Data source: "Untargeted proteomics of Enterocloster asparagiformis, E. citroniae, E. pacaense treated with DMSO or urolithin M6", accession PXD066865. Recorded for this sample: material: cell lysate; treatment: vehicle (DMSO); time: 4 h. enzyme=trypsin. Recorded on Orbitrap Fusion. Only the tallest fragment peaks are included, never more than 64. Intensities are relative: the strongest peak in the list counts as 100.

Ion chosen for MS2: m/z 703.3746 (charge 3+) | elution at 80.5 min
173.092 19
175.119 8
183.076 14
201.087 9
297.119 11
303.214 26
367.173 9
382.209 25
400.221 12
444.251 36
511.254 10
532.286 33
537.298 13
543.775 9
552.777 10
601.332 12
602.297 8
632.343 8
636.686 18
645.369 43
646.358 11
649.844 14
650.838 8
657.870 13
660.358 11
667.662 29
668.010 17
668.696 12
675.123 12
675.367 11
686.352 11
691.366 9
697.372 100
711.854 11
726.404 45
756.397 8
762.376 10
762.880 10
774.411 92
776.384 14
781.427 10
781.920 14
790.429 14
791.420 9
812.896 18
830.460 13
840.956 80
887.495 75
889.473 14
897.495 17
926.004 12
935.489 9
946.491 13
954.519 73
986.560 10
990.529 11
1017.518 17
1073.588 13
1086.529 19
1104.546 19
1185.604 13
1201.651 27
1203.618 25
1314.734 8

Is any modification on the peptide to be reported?
Modifications to report: none.

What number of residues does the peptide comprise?
Length: 20 residues.

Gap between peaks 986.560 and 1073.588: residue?
Observed difference: 87.028. Matching residue: serine (S). Residue mass: 87.032.

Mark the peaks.
  303.214 y2 +RK
  532.286 y4 +ND
  645.369 y5 +I
  774.411 y6 +E
  887.495 y7 +I
  444.251 y7(2+)
  986.560 y8 +V
  1073.588 y9 +S
  537.298 y9(2+)
  1201.651 y11 +GA
  601.332 y11(2+)
  1314.734 y12 +I
  657.870 y12(2+)
  726.404 y13(2+) +H
  790.429 y14(2+) +Q
  840.956 y15(2+) +T
  897.495 y16(2+) +I
  926.004 y17(2+) +G
  954.519 y18(2+) +G
  636.686 y18(3+)
  660.358 y19(3+) +A
  201.087 b2 +EA
  756.397 y6-H2O
  781.427 y14-H2O(2+)
  781.920 y14-NH3(2+)
  183.076 b2-H2O
  297.119 b4-H2O
  511.254 b6-H2O
  1017.518 b11-H2O
  1104.546 b12-H2O
  552.777 b12-H2O(2+)
  1203.618 b13-H2O
  173.092 a2
  697.372 precursor-H2O(3+)
  367.173 int TQH
  400.221 int GITQ

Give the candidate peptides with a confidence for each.
EAGGITQHIGASVIEINDRK (secure, 99%)